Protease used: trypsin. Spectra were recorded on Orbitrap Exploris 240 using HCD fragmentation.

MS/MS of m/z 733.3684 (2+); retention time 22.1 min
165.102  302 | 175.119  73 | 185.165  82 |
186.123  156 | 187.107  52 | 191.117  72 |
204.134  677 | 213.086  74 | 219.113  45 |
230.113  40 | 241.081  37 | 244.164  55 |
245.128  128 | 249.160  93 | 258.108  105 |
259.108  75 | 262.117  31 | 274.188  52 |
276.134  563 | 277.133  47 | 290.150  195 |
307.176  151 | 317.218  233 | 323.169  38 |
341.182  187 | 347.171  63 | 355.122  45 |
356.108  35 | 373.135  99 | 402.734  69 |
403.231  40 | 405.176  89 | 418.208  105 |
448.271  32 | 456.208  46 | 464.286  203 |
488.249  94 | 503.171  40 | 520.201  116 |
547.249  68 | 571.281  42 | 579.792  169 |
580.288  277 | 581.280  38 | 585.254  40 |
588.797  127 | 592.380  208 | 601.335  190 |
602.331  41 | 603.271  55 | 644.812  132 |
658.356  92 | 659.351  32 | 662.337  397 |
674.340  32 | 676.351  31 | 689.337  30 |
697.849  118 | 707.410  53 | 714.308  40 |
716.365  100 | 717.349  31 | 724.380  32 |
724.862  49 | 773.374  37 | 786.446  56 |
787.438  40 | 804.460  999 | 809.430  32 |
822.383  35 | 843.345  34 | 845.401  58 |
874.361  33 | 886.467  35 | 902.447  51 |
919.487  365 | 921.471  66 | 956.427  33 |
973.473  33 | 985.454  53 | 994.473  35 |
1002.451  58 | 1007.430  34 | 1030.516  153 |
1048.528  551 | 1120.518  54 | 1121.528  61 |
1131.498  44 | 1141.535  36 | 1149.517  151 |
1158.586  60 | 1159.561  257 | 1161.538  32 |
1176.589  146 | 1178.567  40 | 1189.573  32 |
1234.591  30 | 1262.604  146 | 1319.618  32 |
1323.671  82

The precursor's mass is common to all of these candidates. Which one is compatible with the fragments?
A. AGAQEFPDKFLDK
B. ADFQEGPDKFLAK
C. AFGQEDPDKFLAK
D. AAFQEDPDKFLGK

D = AAFQEDPDKFLGK. Matched b and y fragment ions: 2 for A, 2 for B, 4 for C and 21 for D.

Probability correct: 99%
Explained peaks: 204.134 is y2, 317.218 is y3, 464.286 is y4, 592.380 is y5, 707.410 is y6, 804.460 is y7, 402.734 is y7²⁺, 919.487 is y8, 1048.528 is y9, 1176.589 is y10, 588.797 is y10²⁺, 662.337 is y11²⁺, 697.849 is y12²⁺, 290.150 is b3, 418.208 is b4, 547.249 is b5, 874.361 is b8, 1002.451 is b9, 1149.517 is b10, 1262.604 is b11, 1319.618 is b12, 186.123 is y2-H2O, 187.107 is y2-NH3, 786.446 is y7-H2O, 787.438 is y7-NH3, 1030.516 is y9-H2O, 1158.586 is y10-H2O, 1159.561 is y10-NH3, 579.792 is y10-H2O²⁺, 580.288 is y10-NH3²⁺, 689.337 is y12-NH3²⁺, 1121.528 is a10, 724.862 is p-NH3²⁺, 191.117 is int. AF-CO, 213.086 is int. DP, 219.113 is int. AF, 230.113 is int. QE-CO, 258.108 is int. QE, 276.134 is int. FQ, 341.182 is int. PDK, 347.171 is int. AFQ, 355.122 is int. QED-H2O, 373.135 is int. QED, 405.176 is int. FQE, 456.208 is int. DPDK, 488.249 is int. PDKF, 520.201 is int. FQED, 601.335 is int. PDKFL, 658.356 is int. PDKFLG